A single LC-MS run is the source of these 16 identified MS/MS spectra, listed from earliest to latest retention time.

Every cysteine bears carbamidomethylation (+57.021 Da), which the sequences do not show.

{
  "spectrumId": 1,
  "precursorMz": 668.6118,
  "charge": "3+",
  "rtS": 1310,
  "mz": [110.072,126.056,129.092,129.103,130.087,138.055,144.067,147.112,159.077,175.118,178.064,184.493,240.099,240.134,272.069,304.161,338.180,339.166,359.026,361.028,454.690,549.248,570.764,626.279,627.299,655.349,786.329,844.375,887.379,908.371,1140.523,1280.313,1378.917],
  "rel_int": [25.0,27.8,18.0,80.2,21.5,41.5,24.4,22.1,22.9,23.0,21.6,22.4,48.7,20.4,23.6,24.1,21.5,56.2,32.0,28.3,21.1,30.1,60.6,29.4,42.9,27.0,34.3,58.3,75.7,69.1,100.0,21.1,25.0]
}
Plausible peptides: {"TGQCECQPGVTGQHCER": 0.90}
Calculated monoisotopic mass: 2002.8044 Da; From protein: Laminin subunit gamma-1 (LAMC1, G1T4M1)
Assigned peaks: 110.07 is imm. H; 159.08 is b2; 175.12 is y1; 304.16 is y2; 570.76 is y10++; 626.28 is y11-NH3++; 786.33 is y6; 887.38 is y7; 1140.52 is y10

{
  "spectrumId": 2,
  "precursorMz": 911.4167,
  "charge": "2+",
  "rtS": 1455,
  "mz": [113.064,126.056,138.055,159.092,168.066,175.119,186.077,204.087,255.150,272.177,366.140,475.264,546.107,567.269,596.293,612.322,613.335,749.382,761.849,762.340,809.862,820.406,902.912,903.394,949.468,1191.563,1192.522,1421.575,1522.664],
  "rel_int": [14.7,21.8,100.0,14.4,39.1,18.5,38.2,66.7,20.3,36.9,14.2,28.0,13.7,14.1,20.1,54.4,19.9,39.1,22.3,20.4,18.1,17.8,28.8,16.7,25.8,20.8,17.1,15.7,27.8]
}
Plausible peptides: {"WLSEDNQEAHHTAQR": 0.99}
Calculated monoisotopic mass: 1820.8190 Da; From protein: Alpha-2-macroglobulin (A2M, G1SQ70)
Assigned peaks: 159.09 is imm. W; 175.12 is y1; 272.18 is a2; 475.26 is y4; 596.29 is y10++; 612.32 is y5; 749.38 is y6; 809.86 is y14-NH3++; 902.91 is prec-NH3++; 949.47 is y8; 1191.56 is y10; 1522.66 is y13

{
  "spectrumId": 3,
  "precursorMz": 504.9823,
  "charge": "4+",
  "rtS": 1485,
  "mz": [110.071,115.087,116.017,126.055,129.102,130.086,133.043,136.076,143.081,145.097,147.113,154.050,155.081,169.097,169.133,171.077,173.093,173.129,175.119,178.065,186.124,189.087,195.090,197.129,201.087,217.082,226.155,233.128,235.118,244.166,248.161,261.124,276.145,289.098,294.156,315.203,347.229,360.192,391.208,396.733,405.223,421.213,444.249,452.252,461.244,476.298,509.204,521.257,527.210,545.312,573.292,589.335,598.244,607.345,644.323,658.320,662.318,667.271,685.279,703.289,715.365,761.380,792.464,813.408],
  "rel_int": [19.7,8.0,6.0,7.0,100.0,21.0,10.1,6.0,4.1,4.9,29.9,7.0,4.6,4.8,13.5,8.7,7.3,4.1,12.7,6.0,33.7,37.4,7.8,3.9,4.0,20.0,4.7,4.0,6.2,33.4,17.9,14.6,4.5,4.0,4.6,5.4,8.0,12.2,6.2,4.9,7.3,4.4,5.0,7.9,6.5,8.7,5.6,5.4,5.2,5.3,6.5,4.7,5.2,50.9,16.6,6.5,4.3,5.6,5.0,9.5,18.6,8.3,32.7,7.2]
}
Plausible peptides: {"CQEPCKDTVQIHDTTGK": 0.90}
Calculated monoisotopic mass: 2015.9041 Da; From protein: Fibrinogen gamma chain (FGG, A0A5F9CEA5)
Assigned peaks: 110.07 is imm. H; 129.10 is y1-H2O; 130.09 is y1-NH3; 133.04 is a1; 147.11 is y1; 186.12 is y2-H2O; 289.10 is b2; 521.26 is y5; 658.32 is y6

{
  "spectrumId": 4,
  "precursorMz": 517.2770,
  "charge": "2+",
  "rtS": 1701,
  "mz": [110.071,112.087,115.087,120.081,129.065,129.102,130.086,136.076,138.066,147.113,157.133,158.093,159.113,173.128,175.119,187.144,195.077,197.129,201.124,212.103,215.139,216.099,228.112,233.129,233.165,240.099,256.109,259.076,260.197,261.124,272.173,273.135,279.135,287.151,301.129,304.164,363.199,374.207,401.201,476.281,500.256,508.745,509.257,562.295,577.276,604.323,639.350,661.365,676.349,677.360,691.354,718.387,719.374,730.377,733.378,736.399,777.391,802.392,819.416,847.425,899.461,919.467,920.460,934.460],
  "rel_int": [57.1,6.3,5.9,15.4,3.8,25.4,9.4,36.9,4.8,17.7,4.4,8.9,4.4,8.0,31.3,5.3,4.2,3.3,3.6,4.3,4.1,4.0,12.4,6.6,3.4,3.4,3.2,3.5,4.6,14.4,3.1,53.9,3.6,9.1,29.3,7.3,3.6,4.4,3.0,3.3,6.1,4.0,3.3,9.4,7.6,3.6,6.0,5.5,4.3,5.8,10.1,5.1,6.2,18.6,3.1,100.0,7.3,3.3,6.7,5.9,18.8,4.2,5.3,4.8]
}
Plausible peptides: {"LTQSNAIMR": 0.90}
Calculated monoisotopic mass: 1032.5386 Da; From protein: Glutathione S-transferase (GSTM2, A0A5F9D6S5)
Assigned peaks: 112.09 is imm. R-NH3; 158.09 is y1-NH3; 175.12 is y1; 187.14 is a2; 197.13 is b2-H2O; 215.14 is b2; 401.20 is y7-H2O++; 604.32 is y5; 691.35 is y6; 802.39 is y7-NH3; 819.42 is y7; 920.46 is y8

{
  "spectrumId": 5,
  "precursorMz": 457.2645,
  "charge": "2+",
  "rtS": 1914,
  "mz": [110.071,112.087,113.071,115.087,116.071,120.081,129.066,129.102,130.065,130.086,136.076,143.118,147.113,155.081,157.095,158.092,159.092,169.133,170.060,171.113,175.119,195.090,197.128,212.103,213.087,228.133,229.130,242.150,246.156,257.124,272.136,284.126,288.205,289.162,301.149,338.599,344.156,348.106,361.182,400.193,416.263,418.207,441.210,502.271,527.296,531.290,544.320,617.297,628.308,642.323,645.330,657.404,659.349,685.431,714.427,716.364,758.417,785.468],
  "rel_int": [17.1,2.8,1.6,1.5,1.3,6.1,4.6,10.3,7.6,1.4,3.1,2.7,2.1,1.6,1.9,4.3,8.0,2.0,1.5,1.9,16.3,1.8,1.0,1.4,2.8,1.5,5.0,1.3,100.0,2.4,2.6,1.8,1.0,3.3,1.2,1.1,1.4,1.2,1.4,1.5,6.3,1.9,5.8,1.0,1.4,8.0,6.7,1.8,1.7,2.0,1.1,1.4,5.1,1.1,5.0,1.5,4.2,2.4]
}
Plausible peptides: {"GAAGIQGLAR": 0.99}
Calculated monoisotopic mass: 912.5141 Da; From protein: Calcyphosin (CAPS, P41150)
Assigned peaks: 112.09 is imm. R-NH3; 129.07 is b2; 143.12 is internal GI-CO; 158.09 is y1-NH3; 171.11 is internal GI; 175.12 is y1; 229.13 is y2-NH3; 242.15 is internal IQ; 246.16 is y2; 257.12 is b4; 416.26 is y4; 527.30 is y5-NH3; 544.32 is y5; 657.40 is y6; 714.43 is y7; 785.47 is y8

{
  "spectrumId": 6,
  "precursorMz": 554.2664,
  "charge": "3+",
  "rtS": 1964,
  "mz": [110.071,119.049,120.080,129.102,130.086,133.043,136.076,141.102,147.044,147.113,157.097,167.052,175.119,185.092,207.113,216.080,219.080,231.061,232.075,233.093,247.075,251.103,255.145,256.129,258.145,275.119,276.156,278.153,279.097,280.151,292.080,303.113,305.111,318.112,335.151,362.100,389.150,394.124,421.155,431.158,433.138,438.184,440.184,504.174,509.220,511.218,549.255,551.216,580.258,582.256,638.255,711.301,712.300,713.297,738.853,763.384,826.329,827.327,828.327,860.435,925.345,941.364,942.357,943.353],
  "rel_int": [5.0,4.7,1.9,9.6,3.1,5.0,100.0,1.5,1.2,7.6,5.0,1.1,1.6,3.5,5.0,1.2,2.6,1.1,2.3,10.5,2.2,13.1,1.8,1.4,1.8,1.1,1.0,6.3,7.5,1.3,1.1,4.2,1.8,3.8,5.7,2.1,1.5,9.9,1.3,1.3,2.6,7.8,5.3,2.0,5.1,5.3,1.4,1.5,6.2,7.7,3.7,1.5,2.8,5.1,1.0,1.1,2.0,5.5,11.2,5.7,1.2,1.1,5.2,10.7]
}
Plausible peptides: {"SPASSFSHPTLSGEEK": 0.90}
Calculated monoisotopic mass: 1659.7740 Da; From protein: Microtubule associated protein 1A (MAP1A, G1SNP7)
Assigned peaks: 110.07 is imm. H; 120.08 is imm. F; 129.10 is y1-H2O; 130.09 is y1-NH3; 147.11 is y1; 157.10 is a2; 185.09 is b2; 256.13 is b3; 258.15 is y2-H2O; 276.16 is y2; 549.26 is y5; 738.85 is y14++; 763.38 is y7; 860.44 is y8
Probably mixed in: YDDMAACMK/2 at m/z 552.71, with 278.15 is y2; 279.10 is b2; 394.12 is b3; 438.18 is y3; 509.22 is y4; 580.26 is y5; 711.30 is y6; 826.33 is y7

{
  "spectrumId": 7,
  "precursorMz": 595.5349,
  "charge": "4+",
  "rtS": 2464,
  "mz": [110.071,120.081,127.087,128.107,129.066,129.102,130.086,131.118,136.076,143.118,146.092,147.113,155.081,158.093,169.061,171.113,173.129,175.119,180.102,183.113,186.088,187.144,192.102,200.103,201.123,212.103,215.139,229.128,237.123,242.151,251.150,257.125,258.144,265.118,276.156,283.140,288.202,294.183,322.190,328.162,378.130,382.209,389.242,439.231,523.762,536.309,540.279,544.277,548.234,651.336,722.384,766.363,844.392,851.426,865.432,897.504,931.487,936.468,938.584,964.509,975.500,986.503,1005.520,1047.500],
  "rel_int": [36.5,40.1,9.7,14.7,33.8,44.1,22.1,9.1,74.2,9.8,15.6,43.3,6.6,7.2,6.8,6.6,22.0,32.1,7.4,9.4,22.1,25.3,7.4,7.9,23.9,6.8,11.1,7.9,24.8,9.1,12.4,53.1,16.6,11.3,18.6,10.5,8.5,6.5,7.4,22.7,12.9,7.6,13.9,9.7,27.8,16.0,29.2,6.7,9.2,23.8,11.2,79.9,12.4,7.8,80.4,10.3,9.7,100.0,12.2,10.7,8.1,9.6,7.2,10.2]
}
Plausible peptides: {"VTYTINPSSHCNPNHLSYFK": 0.90}
Calculated monoisotopic mass: 2378.1114 Da; From protein: E3 ubiquitin-protein ligase HUWE1 (HUWE1, G1SSX2)
Assigned peaks: 110.07 is imm. H; 120.08 is imm. F; 129.10 is y1-H2O; 130.09 is y1-NH3; 136.08 is imm. Y; 147.11 is y1; 173.13 is a2; 183.11 is b2-H2O; 201.12 is b2; 229.13 is y3++; 294.18 is y2; 544.28 is y4; 844.39 is y14++; 1005.52 is y8

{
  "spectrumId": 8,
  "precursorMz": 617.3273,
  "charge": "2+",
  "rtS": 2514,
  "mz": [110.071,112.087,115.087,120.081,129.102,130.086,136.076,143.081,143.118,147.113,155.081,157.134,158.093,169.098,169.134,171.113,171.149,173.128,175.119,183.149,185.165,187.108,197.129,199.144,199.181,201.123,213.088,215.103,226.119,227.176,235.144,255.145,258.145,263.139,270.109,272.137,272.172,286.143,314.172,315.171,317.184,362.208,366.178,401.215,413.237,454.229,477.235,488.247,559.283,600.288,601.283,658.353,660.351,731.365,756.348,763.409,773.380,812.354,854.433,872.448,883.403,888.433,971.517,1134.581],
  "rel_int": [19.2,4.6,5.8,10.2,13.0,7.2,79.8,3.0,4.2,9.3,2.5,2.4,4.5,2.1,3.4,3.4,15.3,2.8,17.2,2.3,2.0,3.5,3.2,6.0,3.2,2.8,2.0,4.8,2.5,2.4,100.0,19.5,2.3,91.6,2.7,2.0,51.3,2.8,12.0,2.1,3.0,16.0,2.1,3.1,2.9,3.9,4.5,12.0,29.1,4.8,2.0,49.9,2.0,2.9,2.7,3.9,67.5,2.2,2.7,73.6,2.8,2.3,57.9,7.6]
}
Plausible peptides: {"VYVVDVASEPR": 0.99}
Calculated monoisotopic mass: 1232.6401 Da; From protein: Methanethiol oxidase (SELENBP1, A0A5F9D1J7)
Assigned peaks: 112.09 is imm. R-NH3; 136.08 is imm. Y; 143.12 is internal VA-CO; 158.09 is y1-NH3; 171.11 is internal VA; 171.15 is internal VV-CO; 175.12 is y1; 187.11 is internal VD-CO; 199.14 is internal VV; 215.10 is internal VD; 235.14 is a2; 255.15 is y2-NH3; 258.15 is internal VAS; 263.14 is b2; 272.17 is y2; 286.14 is internal DVA; 314.17 is internal VVD; 362.21 is b3; 401.22 is y3; 413.24 is internal VVDV; 477.24 is internal YVVD; 488.25 is y4; 559.28 is y5; 658.35 is y6; 756.35 is y7-NH3; 773.38 is y7; 854.43 is y8-H2O; 872.45 is y8; 971.52 is y9; 1134.58 is y10

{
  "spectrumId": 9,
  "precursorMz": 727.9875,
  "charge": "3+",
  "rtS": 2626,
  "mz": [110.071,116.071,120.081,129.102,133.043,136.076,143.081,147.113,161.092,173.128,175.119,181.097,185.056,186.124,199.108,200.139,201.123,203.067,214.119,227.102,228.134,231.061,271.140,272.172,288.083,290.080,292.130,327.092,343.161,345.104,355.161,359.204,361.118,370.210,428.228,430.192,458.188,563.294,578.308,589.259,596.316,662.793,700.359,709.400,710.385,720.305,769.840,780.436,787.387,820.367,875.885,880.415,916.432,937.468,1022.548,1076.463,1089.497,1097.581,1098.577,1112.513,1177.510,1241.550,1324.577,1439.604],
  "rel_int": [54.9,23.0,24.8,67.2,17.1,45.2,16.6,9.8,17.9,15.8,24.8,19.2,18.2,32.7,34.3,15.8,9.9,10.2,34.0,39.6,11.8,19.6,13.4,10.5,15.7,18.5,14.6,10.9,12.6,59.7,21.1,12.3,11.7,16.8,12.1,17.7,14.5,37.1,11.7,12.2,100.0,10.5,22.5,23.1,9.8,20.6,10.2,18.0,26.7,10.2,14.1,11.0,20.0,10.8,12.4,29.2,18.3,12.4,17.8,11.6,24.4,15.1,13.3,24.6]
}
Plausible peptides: {"STPEQTVDFTCESHGFSPR": 0.99}
Calculated monoisotopic mass: 2180.9433 Da
Assigned peaks: 110.07 is imm. H; 120.08 is imm. F; 133.04 is imm. C(cam); 161.09 is a2; 175.12 is y1; 272.17 is y2; 292.13 is internal GFS; 355.16 is internal PEQ; 359.20 is y3; 563.29 is y5; 589.26 is y10++; 662.79 is y11++; 700.36 is y6; 720.31 is y12++; 769.84 is y13++; 787.39 is y7; 820.37 is y14++; 875.89 is y15-NH3++; 916.43 is y8; 1076.46 is y9; 1177.51 is y10; 1324.58 is y11; 1439.60 is y12
Probably mixed in: DDGGIVICEAQNQALPAGHSK/3 at m/z 727.35, with 147.11 is y1; 231.06 is b2; 288.08 is b3; 345.10 is b4; 428.23 is y4; 458.19 is b5; 596.32 is y6; 709.40 is y7; 780.44 is y8

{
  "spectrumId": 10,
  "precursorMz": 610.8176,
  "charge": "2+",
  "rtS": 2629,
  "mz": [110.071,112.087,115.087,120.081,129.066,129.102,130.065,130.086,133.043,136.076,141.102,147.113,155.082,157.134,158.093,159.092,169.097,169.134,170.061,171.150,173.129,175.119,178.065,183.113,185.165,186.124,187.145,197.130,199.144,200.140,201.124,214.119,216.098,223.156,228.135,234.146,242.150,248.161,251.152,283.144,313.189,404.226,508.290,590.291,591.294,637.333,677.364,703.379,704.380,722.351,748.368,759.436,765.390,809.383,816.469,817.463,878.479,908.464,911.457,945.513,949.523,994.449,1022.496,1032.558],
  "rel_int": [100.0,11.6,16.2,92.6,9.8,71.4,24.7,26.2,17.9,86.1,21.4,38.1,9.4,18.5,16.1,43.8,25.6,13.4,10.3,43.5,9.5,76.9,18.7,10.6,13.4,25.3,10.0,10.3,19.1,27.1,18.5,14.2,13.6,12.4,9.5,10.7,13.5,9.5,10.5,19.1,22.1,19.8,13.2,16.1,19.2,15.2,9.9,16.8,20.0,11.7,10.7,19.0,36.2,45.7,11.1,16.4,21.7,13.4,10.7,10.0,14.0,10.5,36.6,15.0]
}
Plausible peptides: {"VVNVSSMESLR": 0.99}
Calculated monoisotopic mass: 1219.6231 Da; From protein: Carbonyl reductase [NADPH] 1 (LOC100345202, A0A5F9DEH6)
Assigned peaks: 112.09 is imm. R-NH3; 158.09 is y1-NH3; 171.15 is a2; 175.12 is y1; 199.14 is b2; 313.19 is b3; 722.35 is y6; 809.38 is y7; 1022.50 is y9

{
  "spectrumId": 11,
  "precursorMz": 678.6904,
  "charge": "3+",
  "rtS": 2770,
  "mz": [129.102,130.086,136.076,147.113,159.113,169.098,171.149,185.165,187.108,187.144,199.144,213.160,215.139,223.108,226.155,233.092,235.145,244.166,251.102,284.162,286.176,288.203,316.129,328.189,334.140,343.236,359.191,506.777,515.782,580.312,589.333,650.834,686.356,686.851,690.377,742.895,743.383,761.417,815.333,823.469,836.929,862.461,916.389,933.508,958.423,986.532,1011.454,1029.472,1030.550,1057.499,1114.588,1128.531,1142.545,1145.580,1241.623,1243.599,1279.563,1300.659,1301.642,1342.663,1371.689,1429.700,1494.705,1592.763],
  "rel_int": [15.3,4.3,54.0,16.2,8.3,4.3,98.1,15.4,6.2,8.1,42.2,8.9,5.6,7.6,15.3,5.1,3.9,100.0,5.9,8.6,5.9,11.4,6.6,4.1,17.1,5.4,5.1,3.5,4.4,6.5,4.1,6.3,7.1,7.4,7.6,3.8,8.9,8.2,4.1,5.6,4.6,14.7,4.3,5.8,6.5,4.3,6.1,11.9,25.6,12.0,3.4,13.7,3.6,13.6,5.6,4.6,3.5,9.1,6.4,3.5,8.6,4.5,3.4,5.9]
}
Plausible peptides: {"VVYSTLAGEQYHETLVPK": 0.99}
Calculated monoisotopic mass: 2033.0470 Da; From protein: Tenascin-R (TNR, G1TEG5)
Assigned peaks: 129.10 is y1-H2O; 130.09 is y1-NH3; 136.08 is imm. Y; 147.11 is y1; 171.15 is a2; 185.17 is internal LV-CO; 187.14 is internal TL-CO; 199.14 is b2; 213.16 is internal LV; 215.14 is internal TL; 223.11 is internal YS-CO; 226.16 is y2-H2O; 233.09 is internal YS-H2O; 244.17 is y2; 251.10 is internal YS; 286.18 is internal TLA; 343.24 is y3; 650.83 is y11++; 686.36 is y12++; 742.90 is y13++; 823.47 is y7; 836.93 is y15++; 986.53 is y8; 1114.59 is y9; 1300.66 is y11; 1371.69 is y12

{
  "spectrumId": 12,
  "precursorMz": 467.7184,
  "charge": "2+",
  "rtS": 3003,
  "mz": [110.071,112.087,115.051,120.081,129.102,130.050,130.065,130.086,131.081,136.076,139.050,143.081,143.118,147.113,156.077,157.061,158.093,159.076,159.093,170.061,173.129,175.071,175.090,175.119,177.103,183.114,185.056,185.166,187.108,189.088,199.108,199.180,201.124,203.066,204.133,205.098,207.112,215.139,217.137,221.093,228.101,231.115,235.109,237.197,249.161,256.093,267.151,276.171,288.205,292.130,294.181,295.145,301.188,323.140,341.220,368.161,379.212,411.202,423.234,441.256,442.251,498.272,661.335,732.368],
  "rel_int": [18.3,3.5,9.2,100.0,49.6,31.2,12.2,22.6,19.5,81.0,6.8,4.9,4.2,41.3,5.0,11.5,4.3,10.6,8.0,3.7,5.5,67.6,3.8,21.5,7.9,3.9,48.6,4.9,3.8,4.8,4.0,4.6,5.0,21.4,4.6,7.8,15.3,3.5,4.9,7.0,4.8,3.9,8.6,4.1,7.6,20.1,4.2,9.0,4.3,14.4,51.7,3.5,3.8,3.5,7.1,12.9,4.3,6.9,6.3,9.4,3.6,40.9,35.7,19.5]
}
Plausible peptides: {"DSAYGFFK": 0.99}
Calculated monoisotopic mass: 933.4232 Da
Assigned peaks: 120.08 is imm. F; 129.10 is y1-H2O; 130.09 is y1-NH3; 131.08 is internal SA-CO; 136.08 is imm. Y; 147.11 is y1; 159.08 is internal SA; 175.07 is a2; 177.10 is internal GF-CO; 185.06 is b2-H2O; 203.07 is b2; 205.10 is internal GF; 207.11 is internal AY-CO; 221.09 is internal YG; 235.11 is internal AY; 256.09 is b3-H2O; 267.15 is internal FF-CO; 276.17 is y2-H2O; 292.13 is internal AYG; 294.18 is y2; 295.15 is internal FF; 368.16 is internal YGF; 498.27 is y4; 661.34 is y5; 732.37 is y6

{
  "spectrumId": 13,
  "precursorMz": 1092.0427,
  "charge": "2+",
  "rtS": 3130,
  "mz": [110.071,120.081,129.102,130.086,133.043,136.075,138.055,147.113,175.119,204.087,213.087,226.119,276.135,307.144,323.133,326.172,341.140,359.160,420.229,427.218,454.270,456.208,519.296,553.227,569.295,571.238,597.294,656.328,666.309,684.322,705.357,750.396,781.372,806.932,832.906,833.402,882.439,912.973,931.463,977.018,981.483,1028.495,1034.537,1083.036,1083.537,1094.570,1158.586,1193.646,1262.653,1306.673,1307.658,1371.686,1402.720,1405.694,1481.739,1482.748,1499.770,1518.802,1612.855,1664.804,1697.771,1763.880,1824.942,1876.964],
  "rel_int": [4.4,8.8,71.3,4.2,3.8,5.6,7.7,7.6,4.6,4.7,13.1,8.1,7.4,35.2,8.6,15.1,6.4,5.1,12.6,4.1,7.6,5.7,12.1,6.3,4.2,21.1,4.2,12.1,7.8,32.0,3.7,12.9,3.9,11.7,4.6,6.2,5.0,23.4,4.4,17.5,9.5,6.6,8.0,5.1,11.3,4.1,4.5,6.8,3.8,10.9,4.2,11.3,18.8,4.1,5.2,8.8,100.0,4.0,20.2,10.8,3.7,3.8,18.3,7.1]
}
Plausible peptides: {"DDKPDLPPFARPEADVLCK": 0.99}
Calculated monoisotopic mass: 2182.0729 Da; From protein: Albumin (ALB, P49065)
Assigned peaks: 120.08 is imm. F; 129.10 is y1-H2O; 130.09 is y1-NH3; 133.04 is imm. C(cam); 147.11 is y1; 213.09 is internal PD; 307.14 is y2; 326.17 is internal PDL; 341.14 is b3-H2O; 359.16 is b3; 420.23 is y3; 454.27 is internal KPDL; 456.21 is b4; 519.30 is y4; 553.23 is b5-H2O; 571.24 is b5; 656.33 is a6; 666.31 is b6-H2O; 684.32 is b6; 705.36 is y6; 750.40 is y13++; 781.37 is b7; 806.93 is y14++; 832.91 is b15++; 833.40 is b15++ M+1; 882.44 is b16++; 912.97 is y16++; 931.46 is y8; 977.02 is y17++; 1034.54 is y18++; 1083.04 is prec-H2O++; 1083.54 is prec-NH3++; 1158.59 is y10; 1402.72 is y12; 1481.74 is y13-H2O; 1482.75 is y13-NH3; 1499.77 is y13; 1612.86 is y14; 1664.80 is b15; 1763.88 is b16; 1824.94 is y16; 1876.96 is b17

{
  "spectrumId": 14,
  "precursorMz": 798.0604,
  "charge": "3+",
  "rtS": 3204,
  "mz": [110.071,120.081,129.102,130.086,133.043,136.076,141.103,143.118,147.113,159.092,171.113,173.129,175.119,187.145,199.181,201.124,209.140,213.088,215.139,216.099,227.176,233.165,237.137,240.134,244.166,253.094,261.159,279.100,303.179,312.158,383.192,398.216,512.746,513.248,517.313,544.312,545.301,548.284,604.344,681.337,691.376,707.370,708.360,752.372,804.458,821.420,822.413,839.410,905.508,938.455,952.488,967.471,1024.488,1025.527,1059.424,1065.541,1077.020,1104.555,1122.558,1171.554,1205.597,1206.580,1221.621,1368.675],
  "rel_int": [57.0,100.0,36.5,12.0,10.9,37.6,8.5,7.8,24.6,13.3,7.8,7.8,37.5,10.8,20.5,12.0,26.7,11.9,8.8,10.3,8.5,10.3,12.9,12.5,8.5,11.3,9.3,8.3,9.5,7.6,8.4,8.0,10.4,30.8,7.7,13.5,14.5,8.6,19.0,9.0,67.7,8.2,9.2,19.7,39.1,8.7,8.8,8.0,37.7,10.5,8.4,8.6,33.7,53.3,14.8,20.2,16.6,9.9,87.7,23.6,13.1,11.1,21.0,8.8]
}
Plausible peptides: {"FLHDPAASQGFVGCTLSSTIQR": 0.99}
Calculated monoisotopic mass: 2391.1641 Da; From protein: Methanethiol oxidase (SELENBP1, A0A5F9D1J7)
Assigned peaks: 110.07 is imm. H; 120.08 is imm. F; 133.04 is imm. C(cam); 173.13 is internal LS-CO; 175.12 is y1; 187.15 is internal TL-CO; 201.12 is internal LS; 213.09 is internal DP; 215.14 is internal TL; 216.10 is internal SQ; 233.17 is a2; 240.13 is internal PAA; 253.09 is internal HD; 261.16 is b2; 303.18 is y2; 398.22 is b3; 512.75 is b10++; 513.25 is b4; 517.31 is y4; 604.34 is y5; 681.34 is b6; 691.38 is y6; 752.37 is b7; 804.46 is y7; 839.41 is b8; 905.51 is y8; 938.46 is b18++; 967.47 is b9; 1024.49 is b10; 1065.54 is y9; 1104.56 is y10-H2O; 1122.56 is y10; 1171.55 is b11; 1221.62 is y11

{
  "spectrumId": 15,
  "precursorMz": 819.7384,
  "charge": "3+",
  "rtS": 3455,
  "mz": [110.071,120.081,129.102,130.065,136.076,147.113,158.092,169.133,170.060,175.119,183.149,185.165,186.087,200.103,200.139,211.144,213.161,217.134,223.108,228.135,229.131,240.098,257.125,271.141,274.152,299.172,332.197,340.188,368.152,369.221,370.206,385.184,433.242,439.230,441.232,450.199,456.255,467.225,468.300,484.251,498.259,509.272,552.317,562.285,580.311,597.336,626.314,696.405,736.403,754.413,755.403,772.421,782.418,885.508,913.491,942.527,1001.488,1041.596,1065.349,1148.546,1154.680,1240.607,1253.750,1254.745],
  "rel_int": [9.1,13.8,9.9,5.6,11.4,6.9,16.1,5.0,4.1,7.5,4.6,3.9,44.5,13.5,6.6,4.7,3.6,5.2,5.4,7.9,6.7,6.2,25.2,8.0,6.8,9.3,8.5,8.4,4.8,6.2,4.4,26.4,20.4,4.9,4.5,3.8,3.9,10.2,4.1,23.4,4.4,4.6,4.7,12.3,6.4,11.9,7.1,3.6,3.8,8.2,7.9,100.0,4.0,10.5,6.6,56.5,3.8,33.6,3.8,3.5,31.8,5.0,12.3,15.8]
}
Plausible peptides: {"ESPFSTSASPLLSGTQHFDVPPR": 0.90}
Calculated monoisotopic mass: 2456.1972 Da; From protein: Exportin-1 (XPO1, A0A5F9C561)
Assigned peaks: 110.07 is imm. H; 120.08 is imm. F; 158.09 is y1-NH3; 175.12 is y1; 369.22 is y3; 468.30 is y4; 498.26 is y8++; 782.42 is y14++; 1240.61 is y11

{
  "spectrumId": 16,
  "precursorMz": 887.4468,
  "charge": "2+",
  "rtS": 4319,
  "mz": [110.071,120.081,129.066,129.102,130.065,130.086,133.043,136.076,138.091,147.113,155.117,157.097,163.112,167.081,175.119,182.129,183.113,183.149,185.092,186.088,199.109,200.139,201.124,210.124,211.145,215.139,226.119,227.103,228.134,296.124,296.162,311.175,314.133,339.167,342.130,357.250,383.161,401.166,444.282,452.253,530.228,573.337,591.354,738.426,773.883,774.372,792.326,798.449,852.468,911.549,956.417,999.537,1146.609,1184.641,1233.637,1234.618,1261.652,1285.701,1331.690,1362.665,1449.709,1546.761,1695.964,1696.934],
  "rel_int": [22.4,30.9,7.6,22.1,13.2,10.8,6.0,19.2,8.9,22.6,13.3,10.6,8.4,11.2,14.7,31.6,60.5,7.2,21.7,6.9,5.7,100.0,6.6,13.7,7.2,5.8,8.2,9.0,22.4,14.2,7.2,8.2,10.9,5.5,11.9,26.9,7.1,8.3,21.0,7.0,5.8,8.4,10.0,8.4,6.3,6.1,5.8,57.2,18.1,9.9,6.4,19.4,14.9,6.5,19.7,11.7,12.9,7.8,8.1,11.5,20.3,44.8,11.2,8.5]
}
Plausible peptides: {"QVPSESFFNFFSPLK": 0.99}
Calculated monoisotopic mass: 1772.8774 Da; From protein: Nucleosome assembly protein 1 like 4 (NAP1L4, A0A5F9CEA3)
Assigned peaks: 120.08 is imm. F; 129.10 is y1-H2O; 130.09 is y1-NH3; 147.11 is y1; 157.10 is internal PS-CO; 167.08 is internal PS-H2O; 183.15 is internal PL-CO; 185.09 is internal PS; 200.14 is a2; 210.12 is b2-H2O; 211.15 is internal PL; 228.13 is b2; 296.12 is internal PSE-H2O; 314.13 is internal PSE; 357.25 is y3; 401.17 is internal PSES; 444.28 is y4; 573.34 is y5-H2O; 591.35 is y5; 738.43 is y6; 773.88 is y13++; 852.47 is y7; 999.54 is y8; 1146.61 is y9; 1233.64 is y10; 1362.67 is y11; 1449.71 is y12; 1546.76 is y13

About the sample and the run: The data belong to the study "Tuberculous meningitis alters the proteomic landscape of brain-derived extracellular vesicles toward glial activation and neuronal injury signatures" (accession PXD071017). The analysed material came from Oryctolagus cuniculus. Brain tissue EVs isolated by differential centrifugation and size exclusion chromatography; SDS solubilization, trypsin/LysC digestion, C18 desalting; nanoLC-MS/MS on Orbitrap Exploris 240, 110 min gradient, label-free. Recorded for this sample: material: brain-derived extracellular vesicles. Digestion enzyme: trypsin. Spectra were acquired on Orbitrap Exploris 240.